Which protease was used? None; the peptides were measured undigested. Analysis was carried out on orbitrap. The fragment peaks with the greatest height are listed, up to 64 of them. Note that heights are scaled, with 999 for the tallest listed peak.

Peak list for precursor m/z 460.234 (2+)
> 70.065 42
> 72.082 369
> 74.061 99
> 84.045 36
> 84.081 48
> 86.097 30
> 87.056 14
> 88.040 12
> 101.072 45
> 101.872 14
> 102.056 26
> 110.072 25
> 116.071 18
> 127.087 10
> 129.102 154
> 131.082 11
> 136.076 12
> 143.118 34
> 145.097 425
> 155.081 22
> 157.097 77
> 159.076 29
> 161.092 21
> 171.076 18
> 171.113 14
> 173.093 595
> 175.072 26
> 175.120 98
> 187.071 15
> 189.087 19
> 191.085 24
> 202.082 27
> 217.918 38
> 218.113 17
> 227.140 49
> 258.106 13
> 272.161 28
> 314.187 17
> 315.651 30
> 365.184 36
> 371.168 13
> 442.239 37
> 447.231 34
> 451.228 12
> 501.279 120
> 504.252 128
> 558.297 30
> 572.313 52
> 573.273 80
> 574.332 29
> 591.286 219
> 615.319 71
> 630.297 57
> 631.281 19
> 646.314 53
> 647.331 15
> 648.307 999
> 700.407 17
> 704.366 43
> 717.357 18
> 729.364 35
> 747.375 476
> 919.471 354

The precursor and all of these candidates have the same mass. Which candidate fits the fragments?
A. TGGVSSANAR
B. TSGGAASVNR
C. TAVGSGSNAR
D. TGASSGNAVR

C. Number of matched b and y ions: 3 for A, 2 for B, 8 for C and 2 for D.

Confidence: 99%
Marked peaks:
- 175.120: y1
- 447.231: y4
- 504.252: y5
- 591.286: y6
- 648.307: y7
- 747.375: y8
- 173.093: b2
- 272.161: b3
- 573.273: y6-H2O
- 630.297: y7-H2O
- 631.281: y7-NH3
- 315.651: y7-H2O²⁺
- 729.364: y8-H2O
- 365.184: y8-H2O²⁺
- 155.081: b2-H2O
- 74.061: a1
- 145.097: a2
- 451.228: precursor-H2O²⁺
- 129.102: int. VG-CO
- 143.118: int. AV-CO
- 157.097: int. VG
- 171.113: int. AV
- 202.082: int. SN
- 72.082: imm. V
- 87.056: imm. N